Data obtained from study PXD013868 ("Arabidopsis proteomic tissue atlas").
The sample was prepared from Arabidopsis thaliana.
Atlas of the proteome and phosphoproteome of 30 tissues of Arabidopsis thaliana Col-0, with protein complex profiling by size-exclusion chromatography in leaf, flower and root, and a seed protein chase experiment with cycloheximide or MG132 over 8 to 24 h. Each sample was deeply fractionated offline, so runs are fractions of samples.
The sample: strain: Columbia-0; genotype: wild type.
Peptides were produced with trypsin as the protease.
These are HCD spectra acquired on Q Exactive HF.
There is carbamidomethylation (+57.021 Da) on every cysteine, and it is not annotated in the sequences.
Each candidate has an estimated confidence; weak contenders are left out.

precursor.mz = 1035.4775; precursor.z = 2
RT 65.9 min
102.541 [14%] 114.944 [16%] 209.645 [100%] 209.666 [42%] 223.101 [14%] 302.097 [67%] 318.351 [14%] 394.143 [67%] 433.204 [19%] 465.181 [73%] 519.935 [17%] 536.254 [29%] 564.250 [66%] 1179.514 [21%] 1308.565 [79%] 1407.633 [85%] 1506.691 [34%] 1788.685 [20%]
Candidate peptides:
  FMDAVVVEDENTGKDCIK, fairly high
Calculated mass: 2068.9445 Da | Error: -2.0 ppm | Stretches of unproven order: F1-D3, D9-G13, K14-K18
Fragment ions: 394.143 (b3); 465.181 (b4); 536.254 (a5); 564.250 (b5); 1179.514 (y10); 1308.565 (y11); 1407.633 (b13); 1506.691 (y13)